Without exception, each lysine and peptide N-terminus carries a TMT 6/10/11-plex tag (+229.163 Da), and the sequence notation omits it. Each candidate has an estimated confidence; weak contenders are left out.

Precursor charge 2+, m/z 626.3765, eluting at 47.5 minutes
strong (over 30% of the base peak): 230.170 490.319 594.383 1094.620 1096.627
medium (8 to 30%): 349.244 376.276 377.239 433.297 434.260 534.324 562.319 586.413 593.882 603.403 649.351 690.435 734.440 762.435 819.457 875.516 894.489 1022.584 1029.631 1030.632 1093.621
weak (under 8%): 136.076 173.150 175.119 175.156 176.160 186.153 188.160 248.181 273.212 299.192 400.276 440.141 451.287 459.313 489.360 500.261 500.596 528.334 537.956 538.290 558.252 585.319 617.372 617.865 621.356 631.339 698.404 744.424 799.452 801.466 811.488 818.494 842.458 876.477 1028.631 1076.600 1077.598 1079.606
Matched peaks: y1 376.276 | y2 433.297 | y3 490.319 | y4 603.403 | y5 690.435 | y6 818.494 | y7 875.516 | b1 377.239 | b2 434.260 | b3 562.319 | b4 649.351 | b5 762.435 | b6 819.457 | b7 876.477 | y6-NH3 801.466 | b4-H2O 631.339 | b5-H2O 744.424 | a1 349.244 | a3 534.324 | a4 621.356 | a5 734.440 | parent-H2O 2+ 617.372 | parent-NH3 2+ 617.865 | whole tag 230.170
Suggested sequence: FGQSIGGK (0.99)
Monoisotopic mass: 1250.7389 Da; Precursor mass error: -0.3 ppm; Bonds covered: 7 of 7; Protein match: Kazachoc, isoform G (kcc, A0A0B4LGD3); Protein positions: 446-453; Protein's organism: Drosophila melanogaster; Neutral mass: 1250.738 Da; Order not fixed by the main ion series: none

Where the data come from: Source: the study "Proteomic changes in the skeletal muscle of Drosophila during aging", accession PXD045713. The sample was taken from Drosophila melanogaster. Conditions of this sample: run type: fraction series; strain: w1118; material: thorax (skeletal muscle), male; mixed conditions: age 1 week and 8 weeks; fraction: 7. Digestion enzyme: trypsin. Mass spectrometer Orbitrap Fusion, fragmentation HCD.